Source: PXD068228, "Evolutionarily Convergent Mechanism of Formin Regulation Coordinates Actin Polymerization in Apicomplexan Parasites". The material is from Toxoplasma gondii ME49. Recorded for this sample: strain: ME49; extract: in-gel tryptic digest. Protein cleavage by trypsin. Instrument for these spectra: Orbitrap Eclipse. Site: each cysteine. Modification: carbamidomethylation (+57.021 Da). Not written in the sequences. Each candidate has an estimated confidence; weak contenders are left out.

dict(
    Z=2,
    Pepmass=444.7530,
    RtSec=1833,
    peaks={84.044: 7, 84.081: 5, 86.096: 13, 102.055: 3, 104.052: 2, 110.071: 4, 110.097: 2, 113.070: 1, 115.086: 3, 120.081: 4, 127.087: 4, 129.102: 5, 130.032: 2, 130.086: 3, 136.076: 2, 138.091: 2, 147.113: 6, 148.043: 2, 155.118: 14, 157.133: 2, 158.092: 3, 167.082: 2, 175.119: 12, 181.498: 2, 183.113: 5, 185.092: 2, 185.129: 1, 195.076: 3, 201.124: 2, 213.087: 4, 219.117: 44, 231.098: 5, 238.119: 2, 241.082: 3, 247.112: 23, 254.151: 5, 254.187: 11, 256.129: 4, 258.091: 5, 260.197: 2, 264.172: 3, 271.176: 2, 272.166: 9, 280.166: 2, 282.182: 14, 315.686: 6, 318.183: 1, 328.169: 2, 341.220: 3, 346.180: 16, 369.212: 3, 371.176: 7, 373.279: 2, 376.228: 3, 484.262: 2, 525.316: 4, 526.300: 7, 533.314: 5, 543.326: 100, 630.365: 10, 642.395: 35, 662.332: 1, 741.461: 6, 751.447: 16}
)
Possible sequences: {"M(+15.99)VVPSALR": "99%"}
Chemical formula: C38H69N11O11S
Share of listed intensity explained: 65%
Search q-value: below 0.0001
Protein's organism: Toxoplasma gondii
Stretches of unproven order: P4-L7
Peak identities:
543.326,y5
219.117,a2
642.395,y6
247.112,b2
346.180,b3
282.182,b3-CH4SO
86.096,Imm-L/I
175.119,y1
272.166,y5++
526.300,y5-NH3
741.461,y7
183.113,b2-CH4SO
525.316,y5-H2O
256.129,int PSA
369.212,int PSAL
158.092,y1-NH3
167.082,int PS-H2O
238.119,int PSA-H2O
157.133,int AL-CO
185.092,int PS
271.176,y2-NH3
104.052,Imm-M
328.169,b3-H2O
185.129,int AL
318.183,a3